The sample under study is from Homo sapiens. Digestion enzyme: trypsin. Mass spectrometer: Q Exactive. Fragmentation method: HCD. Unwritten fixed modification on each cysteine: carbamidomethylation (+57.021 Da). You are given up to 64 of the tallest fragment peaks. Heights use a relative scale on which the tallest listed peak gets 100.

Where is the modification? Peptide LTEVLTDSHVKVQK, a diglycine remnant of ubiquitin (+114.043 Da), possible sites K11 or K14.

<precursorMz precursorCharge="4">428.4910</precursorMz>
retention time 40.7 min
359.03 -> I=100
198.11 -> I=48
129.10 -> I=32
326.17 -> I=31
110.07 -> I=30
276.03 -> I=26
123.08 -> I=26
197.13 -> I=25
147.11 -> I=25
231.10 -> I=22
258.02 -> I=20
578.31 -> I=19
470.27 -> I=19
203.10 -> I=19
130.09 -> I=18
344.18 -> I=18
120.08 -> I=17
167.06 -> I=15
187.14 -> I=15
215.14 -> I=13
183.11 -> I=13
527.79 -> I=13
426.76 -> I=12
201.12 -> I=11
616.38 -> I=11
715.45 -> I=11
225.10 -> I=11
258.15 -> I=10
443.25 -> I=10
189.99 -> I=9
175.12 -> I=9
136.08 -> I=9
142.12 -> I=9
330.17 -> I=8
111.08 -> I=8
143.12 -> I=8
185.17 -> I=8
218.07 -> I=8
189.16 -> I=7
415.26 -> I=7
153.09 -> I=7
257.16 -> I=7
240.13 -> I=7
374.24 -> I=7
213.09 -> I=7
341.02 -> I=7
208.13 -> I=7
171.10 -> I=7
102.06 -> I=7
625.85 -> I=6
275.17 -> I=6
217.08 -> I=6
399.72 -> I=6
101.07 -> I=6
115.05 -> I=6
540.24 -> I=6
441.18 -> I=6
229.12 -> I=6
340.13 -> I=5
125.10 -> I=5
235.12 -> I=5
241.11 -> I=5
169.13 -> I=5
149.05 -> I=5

With the modification at K11, the peptide reads LTEVLTDSHVK(+114.04)VQK. The evidence from y1 at 147.11, y2 at 275.17 and y3 at 374.24 fits K11 and not K14.

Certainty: 99%
Marked peaks:
101.07 immonium Q
102.06 immonium E
110.07 immonium H
129.10 y1-18
130.09 y1-17
147.11 y1
187.14 a2
197.13 b2-18
215.14 b2
257.16 y2-18
258.15 y2-17
275.17 y2
326.17 b3-18
330.17 int TEV
340.13 int DSH
344.18 b3
374.24 y3
415.26 a4
426.76 y6^2+
441.18 int TDSH
443.25 b4
470.27 y7^2+
527.79 y8^2+
578.31 y9^2+
616.38 y4
625.85 y10-18^2+
715.45 y5